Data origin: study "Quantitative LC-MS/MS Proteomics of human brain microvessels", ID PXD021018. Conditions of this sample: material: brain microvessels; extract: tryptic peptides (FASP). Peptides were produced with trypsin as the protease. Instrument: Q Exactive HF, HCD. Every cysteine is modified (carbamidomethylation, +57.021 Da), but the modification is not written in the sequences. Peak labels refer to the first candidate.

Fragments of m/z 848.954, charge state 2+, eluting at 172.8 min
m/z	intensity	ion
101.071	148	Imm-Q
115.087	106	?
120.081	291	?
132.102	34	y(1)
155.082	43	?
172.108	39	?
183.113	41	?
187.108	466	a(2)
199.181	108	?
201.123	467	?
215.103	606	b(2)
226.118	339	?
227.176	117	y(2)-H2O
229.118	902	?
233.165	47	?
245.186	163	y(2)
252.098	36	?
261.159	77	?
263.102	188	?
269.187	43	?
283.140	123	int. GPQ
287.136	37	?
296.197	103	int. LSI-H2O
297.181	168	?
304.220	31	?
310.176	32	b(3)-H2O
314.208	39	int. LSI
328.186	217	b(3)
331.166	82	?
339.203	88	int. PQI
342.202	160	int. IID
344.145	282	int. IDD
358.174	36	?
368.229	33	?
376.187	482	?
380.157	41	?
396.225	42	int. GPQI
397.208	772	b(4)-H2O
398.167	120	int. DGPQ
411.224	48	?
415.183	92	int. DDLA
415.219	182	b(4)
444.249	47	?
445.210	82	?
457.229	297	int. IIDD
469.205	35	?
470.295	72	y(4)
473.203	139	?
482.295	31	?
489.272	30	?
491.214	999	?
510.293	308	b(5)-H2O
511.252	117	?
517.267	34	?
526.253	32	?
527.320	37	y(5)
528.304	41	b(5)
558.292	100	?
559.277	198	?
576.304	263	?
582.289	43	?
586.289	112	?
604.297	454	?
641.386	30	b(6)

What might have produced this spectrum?
DVLSIIDDLADGPQIL (confident, 99%)

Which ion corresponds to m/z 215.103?
m/z 215.103 is identified as b(2), representing the first 2 residues (DV), charge 1+.

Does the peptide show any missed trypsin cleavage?
There are none.

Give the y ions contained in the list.
y1, y2, y4 and y5.